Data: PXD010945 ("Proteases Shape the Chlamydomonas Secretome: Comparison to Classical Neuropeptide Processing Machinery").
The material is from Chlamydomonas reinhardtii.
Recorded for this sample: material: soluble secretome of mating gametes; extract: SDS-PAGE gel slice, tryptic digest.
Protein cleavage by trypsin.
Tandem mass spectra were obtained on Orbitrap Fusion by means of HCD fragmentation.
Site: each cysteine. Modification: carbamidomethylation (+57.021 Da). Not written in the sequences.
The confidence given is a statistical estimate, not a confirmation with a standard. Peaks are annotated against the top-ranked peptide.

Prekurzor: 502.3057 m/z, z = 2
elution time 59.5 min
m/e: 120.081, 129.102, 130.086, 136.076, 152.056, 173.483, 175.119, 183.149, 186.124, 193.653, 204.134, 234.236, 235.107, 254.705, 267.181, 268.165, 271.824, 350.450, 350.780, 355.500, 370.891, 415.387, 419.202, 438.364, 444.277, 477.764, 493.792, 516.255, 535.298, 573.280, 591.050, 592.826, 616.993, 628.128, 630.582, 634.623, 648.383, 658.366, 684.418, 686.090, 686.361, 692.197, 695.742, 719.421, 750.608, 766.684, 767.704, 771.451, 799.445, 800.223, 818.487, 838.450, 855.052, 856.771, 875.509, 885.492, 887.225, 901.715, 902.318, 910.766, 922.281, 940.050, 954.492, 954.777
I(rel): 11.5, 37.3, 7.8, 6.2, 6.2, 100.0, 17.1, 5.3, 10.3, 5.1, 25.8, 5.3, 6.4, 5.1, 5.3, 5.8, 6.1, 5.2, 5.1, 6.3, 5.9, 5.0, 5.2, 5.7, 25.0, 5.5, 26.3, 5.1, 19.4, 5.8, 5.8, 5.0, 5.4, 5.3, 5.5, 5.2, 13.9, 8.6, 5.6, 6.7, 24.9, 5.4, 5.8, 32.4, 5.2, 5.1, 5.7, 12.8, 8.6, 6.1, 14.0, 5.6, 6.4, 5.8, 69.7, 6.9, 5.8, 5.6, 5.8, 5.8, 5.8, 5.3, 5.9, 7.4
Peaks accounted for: [(175.119, "y1"), (535.298, "y4"), (648.383, "y5"), (719.421, "y6"), (818.487, "y7"), (875.509, "y8"), (186.124, "b2"), (267.181, "b3-H2O"), (268.165, "b3-NH3"), (493.792, "prec-NH3^2"), (120.081, "imm. F")]
First choice: KGVAINFVR 0.99
Modifications: none; Elemental formula: C46H78N14O11; Theoretical neutral mass: 1002.5974 Da; Error: -0.6 ppm; Matched intensity: 31%; Backbone bonds with an ion: 6 of 8; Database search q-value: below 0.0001; Protein match: RNA helicase (CHLRE_03g199647v5, A0A2K3DZM1); Residues: 362-370; Species: Chlamydomonas reinhardtii; Order not shown by the fragments: N6-V8